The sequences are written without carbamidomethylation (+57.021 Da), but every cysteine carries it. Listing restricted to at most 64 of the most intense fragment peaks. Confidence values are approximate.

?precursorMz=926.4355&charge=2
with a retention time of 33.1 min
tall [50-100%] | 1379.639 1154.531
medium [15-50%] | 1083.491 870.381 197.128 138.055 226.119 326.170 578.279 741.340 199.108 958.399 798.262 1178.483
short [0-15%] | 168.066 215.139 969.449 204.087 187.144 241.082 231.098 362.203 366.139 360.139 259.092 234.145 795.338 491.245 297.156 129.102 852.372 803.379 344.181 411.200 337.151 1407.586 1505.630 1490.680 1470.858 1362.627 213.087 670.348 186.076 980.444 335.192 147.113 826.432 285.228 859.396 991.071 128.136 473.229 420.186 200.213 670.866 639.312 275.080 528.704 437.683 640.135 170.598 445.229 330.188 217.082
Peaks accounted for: 147.113 -> y_1; 234.145 -> y_2; 362.203 -> y_3; 491.245 -> y_4; 578.279 -> y_5; 741.340 -> y_6; 870.381 -> y_7; 969.449 -> y_8; 1083.491 -> y_9; 1154.531 -> y_10; 1379.639 -> y_12; 215.139 -> b_2; 344.181 -> b_3; 473.229 -> b_4; 129.102 -> y_1-18; 852.372 -> y_7-18; 1362.627 -> y_12-17; 197.128 -> b_2-18; 326.170 -> b_3-18; 187.144 -> a_2; 445.229 -> a_4; 213.087 -> int. TE-18; 217.082 -> int. SE; 226.119 -> int. PQ; 231.098 -> int. TE; 241.082 -> int. EE-18; 259.092 -> int. EE; 297.156 -> int. PQA; 360.139 -> int. TEE; 411.200 -> int. PQAN; 639.312 -> int. PQANVE
Leading candidate: LTEEPQANVEYSEQSK [99%]
Formula: C78H122N20O32 | Monoisotopic mass: 1850.8534 Da | Backbone bonds with an ion: 13 of 15 | From protein: PDZ domain-containing protein (A0A5K4F5C9) | Position in protein: 261-276 | Precursor neutral mass: 1850.856 Da

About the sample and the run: This one is from Schistosoma mansoni. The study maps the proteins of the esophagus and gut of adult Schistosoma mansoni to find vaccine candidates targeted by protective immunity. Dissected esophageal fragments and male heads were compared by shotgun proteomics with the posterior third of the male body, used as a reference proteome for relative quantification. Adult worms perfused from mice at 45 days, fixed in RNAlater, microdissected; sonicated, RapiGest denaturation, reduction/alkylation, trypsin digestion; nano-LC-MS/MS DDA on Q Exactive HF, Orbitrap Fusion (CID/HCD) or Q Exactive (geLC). Sample conditions: material: esophageal fragment; time: adult, 45 days after mouse infection. Protease used: trypsin.